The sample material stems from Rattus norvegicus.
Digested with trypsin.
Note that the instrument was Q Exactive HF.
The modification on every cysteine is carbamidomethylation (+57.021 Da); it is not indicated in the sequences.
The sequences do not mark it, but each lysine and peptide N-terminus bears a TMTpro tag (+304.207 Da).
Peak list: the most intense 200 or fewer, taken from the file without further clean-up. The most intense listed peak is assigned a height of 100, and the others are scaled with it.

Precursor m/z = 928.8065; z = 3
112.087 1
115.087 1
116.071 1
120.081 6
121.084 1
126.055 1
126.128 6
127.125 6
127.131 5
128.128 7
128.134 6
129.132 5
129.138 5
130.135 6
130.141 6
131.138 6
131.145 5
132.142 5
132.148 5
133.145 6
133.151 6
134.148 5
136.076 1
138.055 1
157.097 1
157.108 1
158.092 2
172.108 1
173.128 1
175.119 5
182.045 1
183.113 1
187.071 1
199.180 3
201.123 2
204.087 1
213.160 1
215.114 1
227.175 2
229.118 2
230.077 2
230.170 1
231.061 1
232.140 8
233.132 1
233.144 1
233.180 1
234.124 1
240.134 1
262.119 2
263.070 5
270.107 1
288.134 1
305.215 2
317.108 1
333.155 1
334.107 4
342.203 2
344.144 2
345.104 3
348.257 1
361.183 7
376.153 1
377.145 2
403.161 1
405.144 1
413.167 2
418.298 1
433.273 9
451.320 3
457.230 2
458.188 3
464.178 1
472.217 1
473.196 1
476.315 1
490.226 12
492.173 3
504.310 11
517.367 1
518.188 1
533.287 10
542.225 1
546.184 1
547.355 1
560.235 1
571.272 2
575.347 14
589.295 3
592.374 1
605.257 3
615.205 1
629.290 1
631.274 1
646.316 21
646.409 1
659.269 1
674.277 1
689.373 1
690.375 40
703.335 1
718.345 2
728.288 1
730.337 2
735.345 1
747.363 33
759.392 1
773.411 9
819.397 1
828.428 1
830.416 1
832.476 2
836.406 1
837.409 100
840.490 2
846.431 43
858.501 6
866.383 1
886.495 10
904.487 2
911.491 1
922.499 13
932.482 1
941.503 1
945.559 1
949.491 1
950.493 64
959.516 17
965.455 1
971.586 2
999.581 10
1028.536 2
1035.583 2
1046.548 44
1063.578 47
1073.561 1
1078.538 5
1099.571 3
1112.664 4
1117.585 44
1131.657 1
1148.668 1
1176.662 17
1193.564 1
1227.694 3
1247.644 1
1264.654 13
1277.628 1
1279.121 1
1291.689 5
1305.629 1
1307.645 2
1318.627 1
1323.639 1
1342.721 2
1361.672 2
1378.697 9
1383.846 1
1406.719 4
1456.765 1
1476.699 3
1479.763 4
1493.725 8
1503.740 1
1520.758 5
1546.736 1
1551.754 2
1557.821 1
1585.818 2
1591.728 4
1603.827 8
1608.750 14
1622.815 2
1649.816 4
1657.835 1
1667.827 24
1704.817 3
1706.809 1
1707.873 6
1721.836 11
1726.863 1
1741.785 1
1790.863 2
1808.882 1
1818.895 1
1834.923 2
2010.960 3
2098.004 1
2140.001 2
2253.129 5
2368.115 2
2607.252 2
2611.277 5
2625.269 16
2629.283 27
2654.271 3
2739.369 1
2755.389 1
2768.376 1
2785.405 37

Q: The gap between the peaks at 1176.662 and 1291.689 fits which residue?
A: The spacing of 115.027 matches aspartate (D), whose residue mass is 115.027.

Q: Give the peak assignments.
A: 175.119 y1 +R, 232.140 y2 +G, 361.183 y3 +E, 490.226 y4 +E, 589.295 y5 +V, 646.316 y6 +G, 747.363 y7 +T, 846.431 y8 +V, 959.516 y9 +I, 1046.548 y10 +S, 1117.585 y11 +A, 1264.654 y12 +F, 1378.697 y13 +N, 1493.725 y14 +D, 1608.750 y15 +D, 1721.836 y16 +L, 1834.923 y17 +L, 433.273 b1 +Q, 504.310 b2 +A, 575.347 b3 +A, 690.375 b4 +D, 837.409 b5 +M(+15.99), 950.493 b6 +I, 1063.578 b7 +L, 1176.662 b8 +L, 1291.689 b9 +D, 1406.719 b10 +D, 1520.758 b11 +N, 1667.827 b12 +F, 157.108 y1-H2O, 158.092 y1-NH3, 215.114 y2-NH3, 472.217 y4-H2O, 473.196 y4-NH3, 629.290 y6-NH3, 730.337 y7-NH3, 828.428 y8-H2O, 941.503 y9-H2O, 1028.536 y10-H2O, 1099.571 y11-H2O, 1361.672 y13-NH3, 1476.699 y14-NH3, 1591.728 y15-NH3, 1704.817 y16-NH3, 773.411 b5-CH4SO, 819.397 b5-H2O, 886.495 b6-CH4SO, 932.482 b6-H2O, 999.581 b7-CH4SO, 1112.664 b8-CH4SO, 1227.694 b9-CH4SO, 1342.721 b10-CH4SO, 1456.765 b11-CH4SO, 1503.740 b11-NH3, 1603.827 b12-CH4SO, 1649.816 b12-H2O, 1808.882 b14-NH3, 476.315 a2, 547.355 a3, 922.499 a6, 1035.583 a7, 1148.668 a8, 157.097 internal-GV, 173.128 internal-SI-CO, 183.113 internal-SI-H2O, 187.071 internal-AD, 199.180 internal-IL-CO, 201.123 internal-SI, 213.160 internal-IV, 227.175 internal-IL, 229.118 internal-LD, 230.077 internal-DN, 231.061 internal-DD, 234.124 internal-NF-CO, 262.119 internal-NF, 263.070 internal-DM(+15.99), 333.155 internal-NFA, 334.107 internal-ADM(+15.99), 342.203 internal-LLD, 344.144 internal-LDD, 345.104 internal-DDN, 376.153 internal-DM(+15.99)I, 377.145 internal-DNF, 405.144 internal-AADM(+15.99), 457.230 internal-LLDD, 458.188 internal-LDDN, 492.173 internal-DDNF, 112.087 imm R-NH3, 120.081 imm F, 305.215 tag ion, 126.128 reporter ion, 127.125 reporter ion, 127.131 reporter ion, 128.128 reporter ion, 128.134 reporter ion, 129.132 reporter ion, 129.138 reporter ion, 130.135 reporter ion, 130.141 reporter ion, 131.138 reporter ion, 131.145 reporter ion, 132.142 reporter ion, 132.148 reporter ion, 133.145 reporter ion, 133.151 reporter ion, 134.148 reporter ion, 121.084 imm F isotope, 233.144 y2 isotope

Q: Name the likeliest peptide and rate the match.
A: QAADM(+15.99)ILLDDNFASIVTGVEEGR
Certainty: near certain